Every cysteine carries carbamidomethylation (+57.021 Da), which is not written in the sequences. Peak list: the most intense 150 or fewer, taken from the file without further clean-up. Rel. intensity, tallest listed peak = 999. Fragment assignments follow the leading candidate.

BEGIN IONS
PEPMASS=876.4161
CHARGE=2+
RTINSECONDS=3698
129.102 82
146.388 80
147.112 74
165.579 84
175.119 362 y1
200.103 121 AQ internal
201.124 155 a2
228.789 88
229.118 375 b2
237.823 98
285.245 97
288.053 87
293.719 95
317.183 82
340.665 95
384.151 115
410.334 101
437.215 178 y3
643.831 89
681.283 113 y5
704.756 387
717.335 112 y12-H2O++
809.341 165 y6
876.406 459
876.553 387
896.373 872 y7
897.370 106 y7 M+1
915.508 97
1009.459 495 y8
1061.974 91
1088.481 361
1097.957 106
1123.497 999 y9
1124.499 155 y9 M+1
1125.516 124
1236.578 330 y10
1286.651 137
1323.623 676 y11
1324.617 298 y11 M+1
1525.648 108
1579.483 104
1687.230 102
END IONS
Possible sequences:
* LDAQSLNLSQEDFDR picked at isotope +1 (0.90)
Chemical formula: C73H115N21O29
Neutral mass: 1750.818 Da (M+1 peak)
Residues whose order the peaks leave open: L1-D2, A3-Q4, E11-D12, F13-D14

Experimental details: Source organism: Homo sapiens. Recorded for this sample: strain: primary adipose-derived stem cells; medium: StemPro E8 serum- and albumin-free medium; time: 24 h preconditioning; method: nanoUPLC C18 reversed phase, Q Exactive Plus, positive mode, label-free. The digestion used trypsin. Acquired with HCD fragmentation.